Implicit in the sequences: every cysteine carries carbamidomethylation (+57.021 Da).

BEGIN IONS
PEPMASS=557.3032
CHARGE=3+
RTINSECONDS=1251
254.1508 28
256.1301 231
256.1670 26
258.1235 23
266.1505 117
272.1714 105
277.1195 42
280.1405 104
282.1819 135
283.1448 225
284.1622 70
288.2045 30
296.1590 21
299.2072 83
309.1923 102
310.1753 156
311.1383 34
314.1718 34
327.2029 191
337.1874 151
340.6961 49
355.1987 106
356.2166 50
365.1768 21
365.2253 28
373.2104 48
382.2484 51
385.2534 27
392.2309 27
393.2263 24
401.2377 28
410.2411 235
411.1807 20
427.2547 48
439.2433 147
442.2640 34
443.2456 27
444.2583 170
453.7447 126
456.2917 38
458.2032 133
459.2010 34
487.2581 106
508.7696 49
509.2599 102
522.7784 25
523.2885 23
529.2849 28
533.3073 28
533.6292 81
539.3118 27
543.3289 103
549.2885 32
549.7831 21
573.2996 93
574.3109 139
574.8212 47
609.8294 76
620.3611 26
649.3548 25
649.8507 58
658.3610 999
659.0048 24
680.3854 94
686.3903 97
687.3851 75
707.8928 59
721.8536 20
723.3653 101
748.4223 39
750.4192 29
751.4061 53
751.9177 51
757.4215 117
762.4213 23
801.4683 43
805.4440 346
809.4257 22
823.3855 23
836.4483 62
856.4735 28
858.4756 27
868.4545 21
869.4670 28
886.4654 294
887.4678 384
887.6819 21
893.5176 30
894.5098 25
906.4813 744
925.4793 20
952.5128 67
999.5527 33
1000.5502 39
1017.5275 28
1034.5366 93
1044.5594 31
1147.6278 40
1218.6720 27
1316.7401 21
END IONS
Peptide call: APSVPALQPEHSAIPR
Confidence: secure, 99%
Chemical formula: C74H120N22O22
Intensity explained: 50%
Cleavages seen: 14 of 15
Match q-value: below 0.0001
Protein: Non-ribosomal peptide synthetase/polyketide synthase (MXAN_3779, Q1D5W2)
Species: Myxococcus xanthus
Residues the ladder does not order: P15-R16
Identified fragments: 256.1301 is b3, 266.1505 is PSV-18 internal, 272.1714 is y2, 282.1819 is PAL internal, 284.1622 is PSV internal, 327.2029 is a4, 337.1874 is b4-18, 340.6961 is y6^2, 355.1987 is b4, 385.2534 is y3, 410.2411 is PALQ internal, 453.7447 is y8^2, 456.2917 is y4, 508.7696 is y9-18^2, 509.2599 is y9-17^2, 523.2885 is b6, 533.6292 is y15^3, 543.3289 is y5, 574.3109 is y10^2, 609.8294 is y11^2, 649.3548 is y12-18^2, 649.8507 is y12-17^2, 658.3610 is y12^2, 680.3854 is y6, 707.8928 is y13^2, 751.4061 is y14^2, 809.4257 is y7, 906.4813 is y8, 1017.5275 is y9-17, 1034.5366 is y9, 1147.6278 is y10, 1218.6720 is y11
Probably co-isolated: IIEALEPATR [z=2] - 356.2166 is b3, 427.2547 is b4, 444.2583 is y4, 573.2996 is y5, 757.4215 is y7, 886.4654 is y8, 999.5527 is y9

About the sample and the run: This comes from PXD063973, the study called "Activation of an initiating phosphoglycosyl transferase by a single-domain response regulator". Sample source (organism): Myxococcus xanthus DK 1622. Recorded for this sample: strain: DK1622 background; material: cells. Digestion: trypsin. The spectra come from Orbitrap Exploris 480, and fragmentation was by HCD.